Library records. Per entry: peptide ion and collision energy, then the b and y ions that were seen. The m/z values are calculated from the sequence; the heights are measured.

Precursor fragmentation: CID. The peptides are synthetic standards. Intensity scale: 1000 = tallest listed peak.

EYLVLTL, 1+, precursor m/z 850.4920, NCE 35
293.113;50 <b2+>
346.234;20 <y3+>
406.197;230 <b3+>
445.302;80 <y4+>
505.266;350 <b4+>
558.386;50 <y5+>
618.350;800 <b5+>
719.397;1000 <b6+>

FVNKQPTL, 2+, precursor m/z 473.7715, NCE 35
233.150;30 <y2+>
247.144;360 <b2+>
330.202;320 <y3+>
350.703;40 <y6++>
357.700;20 <b6++>
361.187;90 <b3+>
400.237;70 <y7++>
408.224;410 <b7++>
458.261;100 <y4+>
489.282;60 <b4+>
586.356;100 <y5+>
617.341;300 <b5+>
700.399;1000 <y6+>
714.393;20 <b6+>
799.467;20 <y7+>
815.441;80 <b7+>

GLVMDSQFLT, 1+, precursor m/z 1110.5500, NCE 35
516.249;30 <b5+>
603.281;10 <b6+>
710.336;20 <y6+>
731.339;100 <b7+>
841.376;50 <y7+>
878.408;410 <b8+>
940.444;30 <y8+>
991.492;1000 <b9+>

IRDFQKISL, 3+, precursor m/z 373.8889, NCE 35
132.102;150 <y1+>
193.113;10 <b3++>
219.134;150 <y2+>
266.648;70 <b4++>
270.192;60 <b2+>
294.689;60 <y5++>
330.677;420 <b5++>
332.218;50 <y3+>
368.224;640 <y6++>
385.219;110 <b3+>
394.724;40 <b6++>
425.737;10 <y7++>
451.266;330 <b7++>
460.313;540 <y4+>
494.782;1000 <b8++>
503.788;290 <y8++>
532.288;90 <b4+>
588.372;120 <y5+>
660.346;90 <b5+>
788.441;20 <b6+>

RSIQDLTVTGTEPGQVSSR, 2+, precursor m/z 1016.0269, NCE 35
357.224;27 <b3+>
448.251;53 <y4+>
485.283;53 <b4+>
559.775;27 <y11++>
576.310;40 <y5+>
586.817;80 <b11++>
600.310;640 <b5+>
609.310;27 <y12++>
633.331;40 <y6+>
699.865;53 <b13++>
713.394;200 <b6+>
716.376;13 <y14++>
728.376;53 <b14++>
730.384;1000 <y7+>
773.889;67 <y15++>
792.405;53 <b15++>
814.442;93 <b7+>
841.939;93 <b16++>
859.427;67 <y8+>
885.455;93 <b17++>
894.460;40 <y17++>
913.510;147 <b8+>
928.971;40 <b18++>
937.976;67 <y18++>
960.474;147 <y9+>
1071.579;40 <b10+>
1118.544;133 <y11+>
1172.627;93 <b11+>
1217.612;80 <y12+>
1301.670;747 <b12+>
1318.660;133 <y13+>
1398.722;27 <b13+>
1431.744;1000 <y14+>
1455.744;27 <b14+>
1546.771;53 <y15+>
1583.802;13 <b15+>
1682.871;27 <b16+>
1769.903;13 <b17+>
1856.935;27 <b18+>
1874.945;27 <y18+>

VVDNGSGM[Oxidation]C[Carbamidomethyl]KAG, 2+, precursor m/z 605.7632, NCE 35
199.144;150 <b2+>
275.171;30 <y3+>
314.171;20 <b3+>
428.214;80 <b4+>
435.202;110 <y4+>
485.235;70 <b5+>
506.695;1000 <y10++>
532.729;110 <b10++>
556.229;360 <y11++>
568.247;460 <b11++>
572.267;60 <b6+>
639.259;120 <y6+>
726.291;120 <y7+>
776.324;80 <b8+>
783.312;430 <y8+>
897.355;90 <y9+>
936.355;80 <b9+>
1012.382;950 <y10+>
1064.450;40 <b10+>
1111.451;50 <y11+>